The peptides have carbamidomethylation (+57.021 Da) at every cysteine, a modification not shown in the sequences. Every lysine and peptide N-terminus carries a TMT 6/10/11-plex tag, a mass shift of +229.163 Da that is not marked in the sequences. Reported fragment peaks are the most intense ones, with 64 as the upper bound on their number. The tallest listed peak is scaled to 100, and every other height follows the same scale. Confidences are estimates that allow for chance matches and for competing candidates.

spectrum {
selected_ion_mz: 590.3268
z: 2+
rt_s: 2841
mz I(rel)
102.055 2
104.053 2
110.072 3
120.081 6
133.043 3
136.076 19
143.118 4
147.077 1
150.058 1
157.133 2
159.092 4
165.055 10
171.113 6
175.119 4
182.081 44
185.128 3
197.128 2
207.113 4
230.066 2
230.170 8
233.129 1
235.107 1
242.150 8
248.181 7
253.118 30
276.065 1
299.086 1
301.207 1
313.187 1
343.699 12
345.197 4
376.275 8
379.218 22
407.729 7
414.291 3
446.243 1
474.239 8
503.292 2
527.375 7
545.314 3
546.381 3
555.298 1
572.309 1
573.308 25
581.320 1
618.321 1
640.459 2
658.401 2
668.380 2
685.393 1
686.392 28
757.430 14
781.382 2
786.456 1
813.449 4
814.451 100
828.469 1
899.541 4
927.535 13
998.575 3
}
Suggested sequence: DEVLAGLAY [99%]
Error: +0.4 ppm | Explained intensity: 72% | Cleavages seen: 8 of 8 | Peptide ends: one end was not made by the enzyme | Order not shown by the fragments: none
Fragment matches:
182.08,y(1)
253.12,y(2)
345.20,b(1)
474.24,b(2)
573.31,b(3)
686.39,b(4)
757.43,b(5)
814.45,b(6)
927.54,b(7)
998.58,b(8)
235.11,y(2)-H2O
555.30,b(3)-H2O
668.38,b(4)-H2O
446.24,a(2)
545.31,a(3)
658.40,a(4)
786.46,a(6)
899.54,a(7)
581.32,prec-H2O^2
143.12,int(GL-CO)
157.13,int(LA-CO)
171.11,int(GL)
185.13,int(LA)
242.15,int(LAG)
313.19,int(AGLA)
102.06,immonium E
136.08,immonium Y
230.17,whole tag

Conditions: The specimen is from Oceanidesulfovibrio marinus. Conditions of this sample: run type: fraction series; strain: CS1; material: cells. enzyme=trypsin. These are HCD spectra acquired on Q Exactive Plus.